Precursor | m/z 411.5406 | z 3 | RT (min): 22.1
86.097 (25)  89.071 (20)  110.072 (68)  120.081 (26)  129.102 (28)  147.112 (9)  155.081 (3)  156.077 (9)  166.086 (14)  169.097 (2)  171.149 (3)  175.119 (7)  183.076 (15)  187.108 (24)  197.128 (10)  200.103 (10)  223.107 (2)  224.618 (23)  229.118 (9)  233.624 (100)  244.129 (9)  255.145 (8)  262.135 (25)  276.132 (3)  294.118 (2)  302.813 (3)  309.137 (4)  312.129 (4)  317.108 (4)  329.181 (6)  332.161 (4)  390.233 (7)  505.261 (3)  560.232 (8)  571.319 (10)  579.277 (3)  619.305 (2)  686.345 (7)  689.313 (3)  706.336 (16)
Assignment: AQLDVSNDKDK [99%]
Precursor error: -3.6 ppm
Explained intensity: 29%
Bonds covered: 6 of 10
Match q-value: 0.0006
Source protein: Protein PSP2 (PSP2, P50109)
Residues: 371-381
Taxon: Saccharomyces cerevisiae
Order taken from the database: A1-Q2, L3-V5, K9-D10
Explained peaks:
86.097	immonium L/I
129.102	y(1)-H2O+
147.112	y(1)+
183.076	b(2)-NH3+
187.108	y(3)-NH3++
200.103	b(2)+
244.129	y(2)-H2O+
317.108	SND internal
390.233	y(3)+
505.261	y(4)+
619.305	y(5)+
689.313	y(6)-NH3+
706.336	y(6)+

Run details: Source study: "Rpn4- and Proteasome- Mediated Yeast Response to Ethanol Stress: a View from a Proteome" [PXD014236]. Species: Saccharomyces cerevisiae. The sample: medium: YPD. Protease used: trypsin. The mass spectrometer was Q Exactive HF.